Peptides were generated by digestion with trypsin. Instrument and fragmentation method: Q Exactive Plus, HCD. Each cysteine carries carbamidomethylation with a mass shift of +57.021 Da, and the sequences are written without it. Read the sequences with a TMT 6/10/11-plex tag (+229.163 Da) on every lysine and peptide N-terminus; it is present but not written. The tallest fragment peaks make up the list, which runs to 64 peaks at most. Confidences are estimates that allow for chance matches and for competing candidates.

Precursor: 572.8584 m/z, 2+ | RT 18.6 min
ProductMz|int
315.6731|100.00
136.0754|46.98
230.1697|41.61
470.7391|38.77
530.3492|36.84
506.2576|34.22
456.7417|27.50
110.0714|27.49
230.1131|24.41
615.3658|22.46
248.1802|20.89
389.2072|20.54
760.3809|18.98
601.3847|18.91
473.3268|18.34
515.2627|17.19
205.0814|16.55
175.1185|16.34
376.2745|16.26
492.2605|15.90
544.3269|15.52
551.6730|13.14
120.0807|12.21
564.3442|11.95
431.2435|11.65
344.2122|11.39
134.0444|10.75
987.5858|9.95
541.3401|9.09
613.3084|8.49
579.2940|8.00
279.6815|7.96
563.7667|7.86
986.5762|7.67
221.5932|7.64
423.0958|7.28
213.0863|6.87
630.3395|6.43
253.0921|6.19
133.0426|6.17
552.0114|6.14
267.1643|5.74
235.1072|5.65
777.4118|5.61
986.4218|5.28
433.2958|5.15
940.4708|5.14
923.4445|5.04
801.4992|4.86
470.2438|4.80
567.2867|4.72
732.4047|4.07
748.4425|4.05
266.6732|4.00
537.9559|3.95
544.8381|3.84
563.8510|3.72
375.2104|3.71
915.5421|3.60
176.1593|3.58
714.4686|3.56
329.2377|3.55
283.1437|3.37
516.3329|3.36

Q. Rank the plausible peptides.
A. NSIAPGK
ID confidence: high
Not ruled out: n/a

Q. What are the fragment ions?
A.
230.1697: whole tag
530.3492: y3
615.3658: b4
601.3847: y4
376.2745: y1
544.3269: b3
564.3442: parent-17^2
431.2435: b2
344.2122: b1
433.2958: y2
801.4992: y6
563.8510: parent-18^2
714.4686: y5
516.3329: a3

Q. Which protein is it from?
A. DUF3089 domain-containing protein (E8L03_02655, A0ABX6NBB9), residues 281 to 287; it is shared, with other genes numbering 1.

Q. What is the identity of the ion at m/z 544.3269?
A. That peak, m/z 544.3269, is b3: the first 3 residues (NSI), charge 1+.

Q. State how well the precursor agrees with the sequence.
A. m/z calculated: 572.8582. Resulting error: +0.4 ppm.